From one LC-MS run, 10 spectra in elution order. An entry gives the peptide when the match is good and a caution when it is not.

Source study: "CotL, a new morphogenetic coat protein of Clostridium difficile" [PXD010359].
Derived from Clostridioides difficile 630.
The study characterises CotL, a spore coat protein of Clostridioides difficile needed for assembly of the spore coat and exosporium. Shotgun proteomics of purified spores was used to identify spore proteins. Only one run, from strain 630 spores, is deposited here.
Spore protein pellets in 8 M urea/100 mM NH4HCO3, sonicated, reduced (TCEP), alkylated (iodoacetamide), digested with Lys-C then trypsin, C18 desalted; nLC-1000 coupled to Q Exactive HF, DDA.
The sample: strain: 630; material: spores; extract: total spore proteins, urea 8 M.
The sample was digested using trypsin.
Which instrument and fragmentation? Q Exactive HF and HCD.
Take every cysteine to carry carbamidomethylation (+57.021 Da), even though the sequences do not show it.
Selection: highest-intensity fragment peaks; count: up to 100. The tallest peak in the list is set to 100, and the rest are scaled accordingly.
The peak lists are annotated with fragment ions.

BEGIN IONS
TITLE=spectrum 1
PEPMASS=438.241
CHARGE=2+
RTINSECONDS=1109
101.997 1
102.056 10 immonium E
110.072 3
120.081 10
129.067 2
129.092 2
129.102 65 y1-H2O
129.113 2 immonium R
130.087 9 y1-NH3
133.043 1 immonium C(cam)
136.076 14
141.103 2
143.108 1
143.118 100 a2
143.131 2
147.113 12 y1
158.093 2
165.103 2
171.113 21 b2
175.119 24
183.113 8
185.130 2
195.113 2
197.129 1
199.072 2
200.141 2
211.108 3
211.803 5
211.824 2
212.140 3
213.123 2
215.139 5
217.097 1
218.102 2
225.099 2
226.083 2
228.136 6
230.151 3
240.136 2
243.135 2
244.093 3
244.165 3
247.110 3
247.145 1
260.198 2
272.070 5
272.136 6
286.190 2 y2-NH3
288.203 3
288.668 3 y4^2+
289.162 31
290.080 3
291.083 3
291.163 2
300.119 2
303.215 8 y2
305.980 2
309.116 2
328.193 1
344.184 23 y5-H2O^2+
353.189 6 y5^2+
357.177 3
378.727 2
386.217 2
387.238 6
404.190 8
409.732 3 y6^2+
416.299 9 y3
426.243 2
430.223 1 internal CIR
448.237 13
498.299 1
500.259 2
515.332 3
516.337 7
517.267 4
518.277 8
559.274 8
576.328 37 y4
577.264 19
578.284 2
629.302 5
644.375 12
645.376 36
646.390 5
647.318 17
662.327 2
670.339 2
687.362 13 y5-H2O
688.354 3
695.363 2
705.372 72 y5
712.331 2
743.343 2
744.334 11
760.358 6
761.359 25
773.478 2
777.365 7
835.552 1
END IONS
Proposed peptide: GLECIRK - 95%
Matched intensity: 48% | Bond coverage: 6 of 6 | Protein: uroporphyrinogen-III C-methyltransferase (cobA + hemD, Q180R8) | Order not fixed by the main ion series: none

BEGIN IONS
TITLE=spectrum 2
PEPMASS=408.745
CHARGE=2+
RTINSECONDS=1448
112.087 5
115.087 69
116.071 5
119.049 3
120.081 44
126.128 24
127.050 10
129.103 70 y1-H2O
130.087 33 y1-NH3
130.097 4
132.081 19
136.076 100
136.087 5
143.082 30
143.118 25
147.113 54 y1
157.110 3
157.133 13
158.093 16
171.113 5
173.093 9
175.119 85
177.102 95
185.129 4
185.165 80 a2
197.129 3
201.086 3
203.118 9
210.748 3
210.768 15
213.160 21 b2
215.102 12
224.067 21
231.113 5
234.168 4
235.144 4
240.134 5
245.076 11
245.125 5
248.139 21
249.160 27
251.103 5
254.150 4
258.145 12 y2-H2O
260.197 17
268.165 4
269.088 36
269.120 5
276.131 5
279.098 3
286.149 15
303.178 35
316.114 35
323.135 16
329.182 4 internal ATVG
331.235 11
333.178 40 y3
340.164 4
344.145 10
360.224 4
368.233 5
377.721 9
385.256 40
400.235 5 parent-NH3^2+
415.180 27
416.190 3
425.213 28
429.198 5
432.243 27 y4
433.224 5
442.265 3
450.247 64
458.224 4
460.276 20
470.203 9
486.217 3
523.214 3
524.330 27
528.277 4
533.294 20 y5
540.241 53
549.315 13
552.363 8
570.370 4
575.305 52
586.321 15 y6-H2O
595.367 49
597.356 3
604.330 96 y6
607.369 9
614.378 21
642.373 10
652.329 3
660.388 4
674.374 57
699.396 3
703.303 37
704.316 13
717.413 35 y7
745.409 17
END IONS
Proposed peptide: VLATVGEK - 95%
Matched intensity: 25% | Bond coverage: 6 of 7 | Protein: Peptidyl-prolyl isomerase (CD630_13570, Q18BM5) | Order not fixed by the main ion series: G6-E7

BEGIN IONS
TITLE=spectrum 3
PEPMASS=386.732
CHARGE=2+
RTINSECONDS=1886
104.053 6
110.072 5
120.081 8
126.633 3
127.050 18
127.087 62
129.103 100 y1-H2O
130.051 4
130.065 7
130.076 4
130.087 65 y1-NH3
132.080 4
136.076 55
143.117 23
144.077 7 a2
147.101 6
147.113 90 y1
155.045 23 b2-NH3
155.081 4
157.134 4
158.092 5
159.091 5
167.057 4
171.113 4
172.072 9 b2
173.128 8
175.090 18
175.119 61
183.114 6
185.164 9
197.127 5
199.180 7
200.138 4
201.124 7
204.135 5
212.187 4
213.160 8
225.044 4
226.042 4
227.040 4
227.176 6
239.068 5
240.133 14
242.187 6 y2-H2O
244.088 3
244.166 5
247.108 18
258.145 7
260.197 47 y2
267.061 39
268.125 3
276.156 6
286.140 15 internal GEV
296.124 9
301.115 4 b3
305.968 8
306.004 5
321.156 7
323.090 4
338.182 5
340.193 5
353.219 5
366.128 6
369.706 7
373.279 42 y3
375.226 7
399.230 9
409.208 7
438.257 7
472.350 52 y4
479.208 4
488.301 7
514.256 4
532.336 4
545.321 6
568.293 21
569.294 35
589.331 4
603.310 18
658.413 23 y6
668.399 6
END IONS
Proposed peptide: NGEVLLK - 45%; NGEVILK - 45%

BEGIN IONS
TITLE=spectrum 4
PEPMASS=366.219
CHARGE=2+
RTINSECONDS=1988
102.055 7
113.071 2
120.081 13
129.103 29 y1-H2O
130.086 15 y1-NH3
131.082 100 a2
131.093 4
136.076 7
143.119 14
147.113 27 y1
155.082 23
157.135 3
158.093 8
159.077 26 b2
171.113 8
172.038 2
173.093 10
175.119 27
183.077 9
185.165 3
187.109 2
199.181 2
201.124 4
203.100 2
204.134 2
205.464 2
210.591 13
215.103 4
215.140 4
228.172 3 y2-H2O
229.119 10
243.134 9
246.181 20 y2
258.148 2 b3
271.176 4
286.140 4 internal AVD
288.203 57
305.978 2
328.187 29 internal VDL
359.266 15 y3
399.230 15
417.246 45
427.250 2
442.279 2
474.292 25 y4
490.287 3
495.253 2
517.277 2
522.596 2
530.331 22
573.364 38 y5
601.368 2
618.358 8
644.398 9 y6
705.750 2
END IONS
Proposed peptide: SAVDLVK - 95%
Matched intensity: 48% | Bond coverage: 6 of 6 | Protein: Pentose-5-phosphate 3-epimerase (CD630_31090, Q184U7) | Order not fixed by the main ion series: none

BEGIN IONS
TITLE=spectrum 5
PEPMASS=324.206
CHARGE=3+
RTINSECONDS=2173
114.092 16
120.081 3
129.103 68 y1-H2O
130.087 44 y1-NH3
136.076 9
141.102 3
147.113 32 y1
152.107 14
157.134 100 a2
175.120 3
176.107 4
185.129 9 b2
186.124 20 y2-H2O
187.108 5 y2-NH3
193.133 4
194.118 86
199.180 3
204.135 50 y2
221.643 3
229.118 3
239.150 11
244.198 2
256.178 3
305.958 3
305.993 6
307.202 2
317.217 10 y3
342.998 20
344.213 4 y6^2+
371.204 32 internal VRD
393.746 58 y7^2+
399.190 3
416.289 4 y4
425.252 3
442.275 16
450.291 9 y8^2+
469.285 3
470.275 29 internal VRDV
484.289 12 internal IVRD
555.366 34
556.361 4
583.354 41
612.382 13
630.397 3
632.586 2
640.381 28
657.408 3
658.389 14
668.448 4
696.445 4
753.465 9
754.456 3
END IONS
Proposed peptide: AIVRDVLGK - 99%
Matched intensity: 56% | Bond coverage: 7 of 8 | Protein: Electron transfer protein (prdC, Q17ZZ2) | Order not fixed by the main ion series: R4-D5

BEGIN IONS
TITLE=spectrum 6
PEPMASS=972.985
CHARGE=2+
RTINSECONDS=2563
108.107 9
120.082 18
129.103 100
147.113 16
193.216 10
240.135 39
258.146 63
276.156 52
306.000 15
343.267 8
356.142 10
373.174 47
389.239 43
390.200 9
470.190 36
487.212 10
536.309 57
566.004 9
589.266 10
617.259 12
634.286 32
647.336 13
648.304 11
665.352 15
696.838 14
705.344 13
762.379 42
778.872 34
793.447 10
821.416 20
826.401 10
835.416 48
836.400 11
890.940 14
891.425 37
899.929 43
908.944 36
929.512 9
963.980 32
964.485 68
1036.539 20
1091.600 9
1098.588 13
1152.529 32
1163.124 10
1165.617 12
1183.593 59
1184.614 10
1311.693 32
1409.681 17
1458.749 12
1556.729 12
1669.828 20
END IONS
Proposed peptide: not identified

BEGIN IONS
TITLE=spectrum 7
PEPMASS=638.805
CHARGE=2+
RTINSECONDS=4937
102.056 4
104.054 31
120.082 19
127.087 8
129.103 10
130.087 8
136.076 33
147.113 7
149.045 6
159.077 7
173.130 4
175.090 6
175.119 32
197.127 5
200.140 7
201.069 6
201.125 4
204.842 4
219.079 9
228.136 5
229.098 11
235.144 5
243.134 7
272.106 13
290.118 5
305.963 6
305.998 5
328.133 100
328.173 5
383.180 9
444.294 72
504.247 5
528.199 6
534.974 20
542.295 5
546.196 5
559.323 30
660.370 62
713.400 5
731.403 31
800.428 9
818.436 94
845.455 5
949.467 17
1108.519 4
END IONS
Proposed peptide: not identified

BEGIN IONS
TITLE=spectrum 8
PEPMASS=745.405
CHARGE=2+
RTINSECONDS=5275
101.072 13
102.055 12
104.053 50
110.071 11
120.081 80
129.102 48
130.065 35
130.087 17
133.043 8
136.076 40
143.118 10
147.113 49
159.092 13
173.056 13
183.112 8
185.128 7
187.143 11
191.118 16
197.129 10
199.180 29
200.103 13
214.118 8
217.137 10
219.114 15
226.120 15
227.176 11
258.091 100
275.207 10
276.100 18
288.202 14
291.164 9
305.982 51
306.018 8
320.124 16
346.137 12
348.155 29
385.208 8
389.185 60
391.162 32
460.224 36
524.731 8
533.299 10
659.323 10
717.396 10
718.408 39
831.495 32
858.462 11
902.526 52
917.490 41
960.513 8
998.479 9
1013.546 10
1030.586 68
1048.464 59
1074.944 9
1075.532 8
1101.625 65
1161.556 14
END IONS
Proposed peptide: no peptide assigned

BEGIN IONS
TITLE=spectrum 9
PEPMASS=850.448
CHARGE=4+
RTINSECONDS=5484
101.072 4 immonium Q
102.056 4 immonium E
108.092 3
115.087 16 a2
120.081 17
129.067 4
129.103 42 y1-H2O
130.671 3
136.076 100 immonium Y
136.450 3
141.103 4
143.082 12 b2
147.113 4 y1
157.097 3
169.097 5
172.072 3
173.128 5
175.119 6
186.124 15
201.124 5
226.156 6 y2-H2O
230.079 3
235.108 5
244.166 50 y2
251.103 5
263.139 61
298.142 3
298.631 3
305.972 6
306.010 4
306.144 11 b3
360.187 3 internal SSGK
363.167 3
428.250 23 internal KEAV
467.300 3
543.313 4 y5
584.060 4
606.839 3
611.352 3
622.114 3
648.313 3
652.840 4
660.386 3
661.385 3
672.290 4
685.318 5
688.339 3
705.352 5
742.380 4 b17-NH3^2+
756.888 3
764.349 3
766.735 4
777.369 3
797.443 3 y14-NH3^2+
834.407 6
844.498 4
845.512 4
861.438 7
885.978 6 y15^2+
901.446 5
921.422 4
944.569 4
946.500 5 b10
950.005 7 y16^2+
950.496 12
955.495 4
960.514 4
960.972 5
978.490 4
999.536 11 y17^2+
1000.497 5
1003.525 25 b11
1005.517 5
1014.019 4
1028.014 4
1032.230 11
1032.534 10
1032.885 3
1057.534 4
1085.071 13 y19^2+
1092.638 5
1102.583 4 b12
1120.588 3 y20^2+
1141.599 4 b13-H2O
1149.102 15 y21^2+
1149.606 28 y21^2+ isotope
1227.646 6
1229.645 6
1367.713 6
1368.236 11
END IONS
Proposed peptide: AAYSSGKPALGVGAGNVQCIIDRDVDIKEAVPK - 90%
Matched intensity: 52% | Bond coverage: 13 of 32 | Protein: Succinate-semialdehyde dehydrogenase (NAD(P)+) (sucD, Q185L7) | Order not fixed by the main ion series: S4-L10, G15-N16, C19-K28, E29-V31

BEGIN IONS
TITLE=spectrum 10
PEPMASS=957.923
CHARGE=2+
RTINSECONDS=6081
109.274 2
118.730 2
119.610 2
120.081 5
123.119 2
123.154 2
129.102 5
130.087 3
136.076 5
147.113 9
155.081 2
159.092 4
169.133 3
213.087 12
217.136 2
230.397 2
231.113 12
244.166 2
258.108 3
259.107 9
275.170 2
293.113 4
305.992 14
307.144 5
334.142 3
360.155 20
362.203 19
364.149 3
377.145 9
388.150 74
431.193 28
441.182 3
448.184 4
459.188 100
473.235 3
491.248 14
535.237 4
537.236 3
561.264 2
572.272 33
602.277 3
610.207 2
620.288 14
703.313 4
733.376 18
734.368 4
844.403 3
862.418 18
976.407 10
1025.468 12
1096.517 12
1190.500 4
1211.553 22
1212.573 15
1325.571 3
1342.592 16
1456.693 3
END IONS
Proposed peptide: unidentified